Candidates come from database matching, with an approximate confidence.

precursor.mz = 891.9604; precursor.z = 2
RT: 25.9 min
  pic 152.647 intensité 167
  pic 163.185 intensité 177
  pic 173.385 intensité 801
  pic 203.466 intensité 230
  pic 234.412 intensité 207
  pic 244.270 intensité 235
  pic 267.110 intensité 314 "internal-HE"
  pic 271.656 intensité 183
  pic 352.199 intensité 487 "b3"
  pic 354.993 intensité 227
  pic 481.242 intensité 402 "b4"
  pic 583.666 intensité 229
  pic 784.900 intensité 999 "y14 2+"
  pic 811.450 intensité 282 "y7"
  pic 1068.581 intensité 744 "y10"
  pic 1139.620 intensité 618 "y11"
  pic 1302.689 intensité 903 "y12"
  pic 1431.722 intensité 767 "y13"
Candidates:
#1 TLHEYAGTVVAITHDR (prob. 90%)
Mass error: +0.1 ppm
Explained intensity: 69%
Bonds covered: 6 of 15
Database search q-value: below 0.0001
From protein: Energy-dependent translational throttle protein EttA (ettA, A0A0D8FU70)
Protein positions: 215-230
Taxon: Ferrimicrobium acidiphilum
Neutral mass: 1781.906 Da

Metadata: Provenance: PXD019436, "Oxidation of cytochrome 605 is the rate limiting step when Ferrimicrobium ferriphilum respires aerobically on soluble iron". The sample is from Ferrimicrobium acidiphilum DSM 19497. The proteins underwent trypsin digestion. Fragmentation: HCD; instrument: Orbitrap Fusion.